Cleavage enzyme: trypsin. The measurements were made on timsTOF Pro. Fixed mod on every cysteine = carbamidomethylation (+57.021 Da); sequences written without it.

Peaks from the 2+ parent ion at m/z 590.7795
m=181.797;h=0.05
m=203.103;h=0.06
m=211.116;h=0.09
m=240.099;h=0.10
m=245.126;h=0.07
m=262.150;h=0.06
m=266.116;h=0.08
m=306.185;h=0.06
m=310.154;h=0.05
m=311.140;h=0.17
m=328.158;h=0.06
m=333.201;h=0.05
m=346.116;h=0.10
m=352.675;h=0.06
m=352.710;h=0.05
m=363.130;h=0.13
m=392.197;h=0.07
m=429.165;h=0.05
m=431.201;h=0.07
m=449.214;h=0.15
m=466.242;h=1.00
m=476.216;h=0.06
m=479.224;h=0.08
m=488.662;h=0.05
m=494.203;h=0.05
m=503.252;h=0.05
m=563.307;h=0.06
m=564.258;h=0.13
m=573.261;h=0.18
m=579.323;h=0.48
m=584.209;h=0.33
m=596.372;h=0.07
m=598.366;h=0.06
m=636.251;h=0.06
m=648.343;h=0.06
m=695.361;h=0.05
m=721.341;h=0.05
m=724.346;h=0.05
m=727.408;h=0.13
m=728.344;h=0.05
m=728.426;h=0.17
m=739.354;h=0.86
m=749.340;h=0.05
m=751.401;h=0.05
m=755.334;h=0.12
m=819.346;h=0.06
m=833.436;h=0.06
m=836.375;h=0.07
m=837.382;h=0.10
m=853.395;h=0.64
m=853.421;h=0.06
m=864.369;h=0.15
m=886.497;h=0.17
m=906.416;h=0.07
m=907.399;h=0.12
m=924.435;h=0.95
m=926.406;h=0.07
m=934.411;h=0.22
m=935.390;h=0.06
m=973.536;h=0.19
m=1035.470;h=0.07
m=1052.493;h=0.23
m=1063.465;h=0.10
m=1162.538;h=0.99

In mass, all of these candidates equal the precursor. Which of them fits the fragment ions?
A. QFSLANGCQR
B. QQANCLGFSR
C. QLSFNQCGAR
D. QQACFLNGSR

Select B (QQANCLGFSR). b and y ions matched to peaks: 1 for A, 8 for B, 2 for C and 5 for D.

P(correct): 99%
Ion assignments: y_2 at 262.15; y_4 at 466.24; y_5 at 579.32; y_6 at 739.35; y_7 at 853.40; y_8 at 924.44; y_9 at 1052.49; b_3 at 328.16; y_2-NH3 at 245.13; y_3-NH3 at 392.20; y_4-NH3 at 449.21; y_6-H2O at 721.34; y_7-NH3 at 836.38; y_8-H2O at 906.42; y_8-NH3 at 907.40; y_9-NH3 at 1035.47; b_2-NH3 at 240.10; b_3-H2O at 310.15; int(ANC) at 346.12